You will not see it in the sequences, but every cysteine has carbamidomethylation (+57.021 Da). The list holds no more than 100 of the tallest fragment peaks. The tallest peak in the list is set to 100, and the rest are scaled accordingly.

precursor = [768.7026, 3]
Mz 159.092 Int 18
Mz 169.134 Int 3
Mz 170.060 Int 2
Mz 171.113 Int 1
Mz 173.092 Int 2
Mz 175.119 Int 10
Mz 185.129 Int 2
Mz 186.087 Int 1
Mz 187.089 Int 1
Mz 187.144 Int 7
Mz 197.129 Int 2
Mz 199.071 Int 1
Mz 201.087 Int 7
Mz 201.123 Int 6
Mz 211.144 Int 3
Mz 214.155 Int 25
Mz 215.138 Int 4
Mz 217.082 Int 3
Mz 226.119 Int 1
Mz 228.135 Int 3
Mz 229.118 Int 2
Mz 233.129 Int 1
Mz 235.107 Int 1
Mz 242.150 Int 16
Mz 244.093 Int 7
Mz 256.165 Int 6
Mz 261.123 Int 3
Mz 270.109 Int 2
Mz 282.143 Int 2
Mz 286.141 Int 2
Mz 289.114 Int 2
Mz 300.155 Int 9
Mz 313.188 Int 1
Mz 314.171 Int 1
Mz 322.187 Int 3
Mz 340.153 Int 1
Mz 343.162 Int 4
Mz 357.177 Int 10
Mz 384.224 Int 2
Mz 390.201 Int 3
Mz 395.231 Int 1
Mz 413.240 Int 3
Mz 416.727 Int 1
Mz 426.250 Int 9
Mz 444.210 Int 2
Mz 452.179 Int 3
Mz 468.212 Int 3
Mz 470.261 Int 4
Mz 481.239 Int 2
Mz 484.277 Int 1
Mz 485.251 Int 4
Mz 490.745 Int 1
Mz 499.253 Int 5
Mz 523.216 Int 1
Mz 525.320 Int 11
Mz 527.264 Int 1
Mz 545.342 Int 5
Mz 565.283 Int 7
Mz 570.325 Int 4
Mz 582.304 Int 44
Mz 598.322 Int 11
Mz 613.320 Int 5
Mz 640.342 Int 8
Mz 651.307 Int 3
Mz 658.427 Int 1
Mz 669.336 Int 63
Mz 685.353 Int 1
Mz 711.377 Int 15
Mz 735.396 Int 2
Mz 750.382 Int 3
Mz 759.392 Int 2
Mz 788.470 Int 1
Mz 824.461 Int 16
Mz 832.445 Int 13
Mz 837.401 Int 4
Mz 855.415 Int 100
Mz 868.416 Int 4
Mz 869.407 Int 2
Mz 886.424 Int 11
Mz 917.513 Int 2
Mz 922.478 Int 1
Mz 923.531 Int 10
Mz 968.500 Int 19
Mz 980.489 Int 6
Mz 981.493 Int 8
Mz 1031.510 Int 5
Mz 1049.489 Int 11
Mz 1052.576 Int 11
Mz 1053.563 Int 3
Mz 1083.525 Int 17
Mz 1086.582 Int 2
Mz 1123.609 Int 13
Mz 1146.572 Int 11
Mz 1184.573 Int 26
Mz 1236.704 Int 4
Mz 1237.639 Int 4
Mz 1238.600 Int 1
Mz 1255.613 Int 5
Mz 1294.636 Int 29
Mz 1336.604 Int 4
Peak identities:
* 175.119 = y1 +R
* 322.187 = y2 +F
* 485.251 = y3 +Y
* 582.304 = y4 +P
* 669.336 = y5 +S
* 855.415 = y6 +W
* 968.500 = y7 +I
* 1083.525 = y8 +D
* 1184.573 = y9 +T
* 1255.613 = y10 +A
* 256.165 = b3 +AAL
* 384.224 = b4 +Q
* 499.253 = b5 +D
* 598.322 = b6 +V
* 685.353 = b7 +S
* 886.424 = b9 +SN
* 1049.489 = b10 +Y
* 1336.604 = b13 +ATD
* 565.283 = y4-NH3
* 837.401 = y6-H2O
* 481.239 = b5-H2O
* 868.416 = b9-H2O
* 869.407 = b9-NH3
* 570.325 = a6
* 173.092 = AT internal
* 185.129 = AL internal
* 199.071 = TD-H2O internal
* 201.123 = DI-CO internal
* 214.155 = LQ-CO internal
* 217.082 = TD internal
* 229.118 = DI internal
* 233.129 = PY-CO internal
* 235.107 = YA internal
* 242.150 = LQ internal
* 244.093 = QD internal
* 261.123 = PY internal
* 289.114 = SSN internal
* 313.188 = ALQ internal
* 343.162 = QDV internal
* 357.177 = LQD internal
* 452.179 = SSNY internal
* 159.092 = imm W
Candidates:
1) AALQDVSSNYATDIWSPYFR, confident, 99%
Molecular formula: C105H150N26O33
Calculated monoisotopic mass: 2303.0859 Da
Termini: one end was not made by the enzyme
Residues the ladder does not order: A1-L3, S8-N9

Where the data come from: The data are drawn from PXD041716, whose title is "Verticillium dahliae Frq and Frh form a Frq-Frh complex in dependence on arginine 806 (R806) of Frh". The material is from Verticillium dahliae JR2. Sample details: strain: JR2; material: mycelium; medium: simulated xylem medium; time: 2 days; extract: GFP pull-down eluate. Digestion enzyme: trypsin. The instrument used was Q Exactive HF. Note that fragments of known charge are reported as if singly charged.